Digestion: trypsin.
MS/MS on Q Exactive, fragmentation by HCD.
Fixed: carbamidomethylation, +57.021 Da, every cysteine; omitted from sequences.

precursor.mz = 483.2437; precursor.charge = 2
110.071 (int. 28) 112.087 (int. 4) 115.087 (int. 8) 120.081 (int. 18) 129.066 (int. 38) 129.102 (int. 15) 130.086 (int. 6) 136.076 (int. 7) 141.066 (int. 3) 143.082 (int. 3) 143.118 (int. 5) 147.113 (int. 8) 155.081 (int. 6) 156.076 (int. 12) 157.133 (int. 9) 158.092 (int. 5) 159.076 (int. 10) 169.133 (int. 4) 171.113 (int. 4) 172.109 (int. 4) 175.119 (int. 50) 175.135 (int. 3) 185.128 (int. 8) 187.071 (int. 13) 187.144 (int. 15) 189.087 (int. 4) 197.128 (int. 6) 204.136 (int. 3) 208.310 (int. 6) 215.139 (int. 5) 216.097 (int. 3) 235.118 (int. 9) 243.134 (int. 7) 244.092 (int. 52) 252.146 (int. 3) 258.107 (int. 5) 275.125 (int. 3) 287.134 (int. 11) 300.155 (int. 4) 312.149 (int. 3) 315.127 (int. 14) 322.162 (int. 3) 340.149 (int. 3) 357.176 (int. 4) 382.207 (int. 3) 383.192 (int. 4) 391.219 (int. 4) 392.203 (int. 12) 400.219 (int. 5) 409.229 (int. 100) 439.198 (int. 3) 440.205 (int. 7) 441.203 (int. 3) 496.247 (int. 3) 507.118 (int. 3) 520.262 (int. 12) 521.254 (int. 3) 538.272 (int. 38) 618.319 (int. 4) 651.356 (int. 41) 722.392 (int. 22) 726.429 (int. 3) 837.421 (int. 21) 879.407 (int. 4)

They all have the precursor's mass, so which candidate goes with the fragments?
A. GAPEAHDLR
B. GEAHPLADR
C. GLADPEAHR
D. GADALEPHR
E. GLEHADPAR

D, namely GADALEPHR.

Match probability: 99%
Assignments: H immonium at 110.071 | R-NH3 immonium at 112.087 | b2 at 129.066 | AL-CO internal at 157.133 | y1-NH3 at 158.092 | AD-CO internal at 159.076 | y1 at 175.119 | AL internal at 185.128 | AD internal at 187.071 | LE-CO internal at 215.139 | a3 at 216.097 | PH internal at 235.118 | LE internal at 243.134 | b3 at 244.092 | ADA internal at 258.107 | a4 at 287.134 | DAL internal at 300.155 | b4 at 315.127 | y3-H2O at 391.219 | y3-NH3 at 392.203 | y3 at 409.229 | y4-H2O at 520.262 | y4 at 538.272 | y5 at 651.356 | y6 at 722.392 | y7 at 837.421